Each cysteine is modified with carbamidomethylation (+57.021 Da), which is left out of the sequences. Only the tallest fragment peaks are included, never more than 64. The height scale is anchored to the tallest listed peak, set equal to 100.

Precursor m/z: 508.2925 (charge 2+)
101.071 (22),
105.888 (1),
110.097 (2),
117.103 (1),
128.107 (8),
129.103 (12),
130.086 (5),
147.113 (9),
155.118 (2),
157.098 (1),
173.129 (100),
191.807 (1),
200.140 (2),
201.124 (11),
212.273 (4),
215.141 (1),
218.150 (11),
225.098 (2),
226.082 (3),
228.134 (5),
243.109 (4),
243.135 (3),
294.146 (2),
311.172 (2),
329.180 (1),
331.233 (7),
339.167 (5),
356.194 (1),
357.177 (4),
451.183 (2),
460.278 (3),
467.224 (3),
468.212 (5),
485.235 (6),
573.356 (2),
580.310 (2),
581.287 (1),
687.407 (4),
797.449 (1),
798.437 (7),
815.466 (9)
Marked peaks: 147.113 [y1 +K]; 218.150 [y2 +A]; 331.233 [y3 +I]; 460.278 [y4 +E]; 573.356 [y5 +L]; 687.407 [y6 +N]; 815.466 [y7 +Q]; 201.124 [b2 +TV]; 329.180 [b3 +Q]; 798.437 [b7]; 129.103 [y1-H2O]; 130.086 [y1-NH3]; 200.140 [y2-H2O]; 797.449 [y7-H2O]; 311.172 [b3-H2O]; 173.129 [a2]; 215.141 [int(LE-CO)]; 228.134 [int(VQ)]; 243.109 [int(QN)]; 243.135 [int(LE)]; 339.167 [int(NLE-H2O)]; 356.194 [int(QNL)]; 357.177 [int(NLE)]; 485.235 [int(QNLE)]; 101.071 [Q immonium]
Candidate sequences:
1. TVQNLEIAK	firm, 99%
Mods: none
Monoisotopic mass: 1014.5710 Da
Precursor error: -0.5 ppm
Taxon: Cupriavidus necator
Stretches of unproven order: T1-V2

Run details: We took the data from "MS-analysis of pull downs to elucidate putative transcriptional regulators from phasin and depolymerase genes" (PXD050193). The sample was obtained from Cupriavidus necator H16. The enzyme used for digestion was trypsin. Note that the instrument was Q Exactive HF. Note that fragments of known charge are reported as if singly charged.